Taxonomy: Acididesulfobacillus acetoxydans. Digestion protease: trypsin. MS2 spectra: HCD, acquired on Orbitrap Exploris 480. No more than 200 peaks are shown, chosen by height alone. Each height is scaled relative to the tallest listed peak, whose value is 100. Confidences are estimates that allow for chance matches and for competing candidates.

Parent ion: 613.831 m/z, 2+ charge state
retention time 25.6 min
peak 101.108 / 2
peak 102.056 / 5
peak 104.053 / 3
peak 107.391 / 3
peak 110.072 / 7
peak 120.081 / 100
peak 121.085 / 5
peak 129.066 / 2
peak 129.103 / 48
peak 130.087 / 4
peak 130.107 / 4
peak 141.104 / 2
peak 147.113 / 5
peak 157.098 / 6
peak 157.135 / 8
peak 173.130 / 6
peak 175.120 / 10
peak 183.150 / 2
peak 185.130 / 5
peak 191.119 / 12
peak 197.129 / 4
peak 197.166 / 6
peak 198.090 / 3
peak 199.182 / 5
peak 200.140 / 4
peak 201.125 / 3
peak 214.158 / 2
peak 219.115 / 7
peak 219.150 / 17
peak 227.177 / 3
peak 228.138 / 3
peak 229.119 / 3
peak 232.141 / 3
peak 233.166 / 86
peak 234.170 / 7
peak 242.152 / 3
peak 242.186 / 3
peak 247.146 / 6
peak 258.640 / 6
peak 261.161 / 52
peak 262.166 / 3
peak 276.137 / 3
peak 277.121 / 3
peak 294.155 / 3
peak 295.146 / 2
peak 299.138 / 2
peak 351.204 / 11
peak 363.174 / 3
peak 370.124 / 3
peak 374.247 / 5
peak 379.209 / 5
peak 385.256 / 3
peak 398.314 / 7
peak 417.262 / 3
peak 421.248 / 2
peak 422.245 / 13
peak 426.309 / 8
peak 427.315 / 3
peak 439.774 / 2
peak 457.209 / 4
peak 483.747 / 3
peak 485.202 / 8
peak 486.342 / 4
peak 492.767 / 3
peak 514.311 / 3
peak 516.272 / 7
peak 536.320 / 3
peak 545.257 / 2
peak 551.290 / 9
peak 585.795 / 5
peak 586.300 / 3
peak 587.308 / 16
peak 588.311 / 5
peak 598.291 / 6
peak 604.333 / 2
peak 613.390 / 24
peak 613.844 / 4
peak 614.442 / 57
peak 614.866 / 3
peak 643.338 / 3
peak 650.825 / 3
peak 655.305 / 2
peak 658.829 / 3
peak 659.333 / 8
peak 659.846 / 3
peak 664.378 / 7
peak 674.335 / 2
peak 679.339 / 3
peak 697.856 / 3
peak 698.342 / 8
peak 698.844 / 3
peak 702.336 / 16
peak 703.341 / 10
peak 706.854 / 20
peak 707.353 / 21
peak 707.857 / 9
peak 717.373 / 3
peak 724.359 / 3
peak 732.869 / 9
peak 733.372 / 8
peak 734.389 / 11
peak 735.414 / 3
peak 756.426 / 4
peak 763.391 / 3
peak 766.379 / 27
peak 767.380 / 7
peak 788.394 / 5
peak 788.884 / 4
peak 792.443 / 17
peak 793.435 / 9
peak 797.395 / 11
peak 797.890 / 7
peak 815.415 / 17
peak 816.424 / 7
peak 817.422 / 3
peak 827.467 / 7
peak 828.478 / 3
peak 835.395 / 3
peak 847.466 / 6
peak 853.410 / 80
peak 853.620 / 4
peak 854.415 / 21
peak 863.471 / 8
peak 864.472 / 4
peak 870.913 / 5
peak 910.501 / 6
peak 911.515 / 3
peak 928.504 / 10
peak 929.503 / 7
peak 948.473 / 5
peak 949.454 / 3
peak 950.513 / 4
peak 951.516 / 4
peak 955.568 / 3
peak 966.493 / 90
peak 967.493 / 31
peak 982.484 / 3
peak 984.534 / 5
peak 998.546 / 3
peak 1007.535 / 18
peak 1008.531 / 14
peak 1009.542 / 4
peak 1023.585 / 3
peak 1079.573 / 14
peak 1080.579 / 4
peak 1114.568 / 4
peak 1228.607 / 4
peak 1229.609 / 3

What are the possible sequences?
FLLSSQEAGFK
Est. probability: 0.99
Lower-ranked matches: none found

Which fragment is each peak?
120.08 is imm(F), 966.49 is y9, 233.17 is a2, 853.41 is y8, 261.16 is b2, 129.10 is y1-H2O, 967.49 is y9 M+1, 766.38 is y7, 854.42 is y8 M+1, 1079.57 is y10, 422.25 is y4, 351.20 is y3, 551.29 is y5, 659.33 is b6-NH3, 234.17 is a2 M+1, 767.38 is y7 M+1, 173.13 is internal-LS-CO, 121.09 is imm(F) M+1, 788.39 is b7-NH3, 147.11 is y1, 948.47 is y9-H2O, 374.25 is b3, 199.18 is internal-LL-CO, 102.06 is imm(E), 130.11 is y1-H2O M+1, 1080.58 is y10 M+1, 130.09 is y1-NH3, 201.13 is internal-LS, 227.18 is internal-LL, 262.17 is b2 M+1, 835.40 is y8-H2O, 483.75 is y9++, 679.34 is y6, 949.45 is y9-NH3, 276.14 is internal-AGF, 101.11 is imm(K), 129.07 is internal-AG

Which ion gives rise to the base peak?
m/z: 120.081 | Ion: imm(F) | Description: the immonium ion of phenylalanine

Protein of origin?
Riboflavin synthase (DEACI_2502, A0A8S0VXE9), residues 192 to 202.

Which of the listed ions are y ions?
y1, y3, y4, y5, y6, y7, y8, y9 and y10.

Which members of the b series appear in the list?
b2 and b3.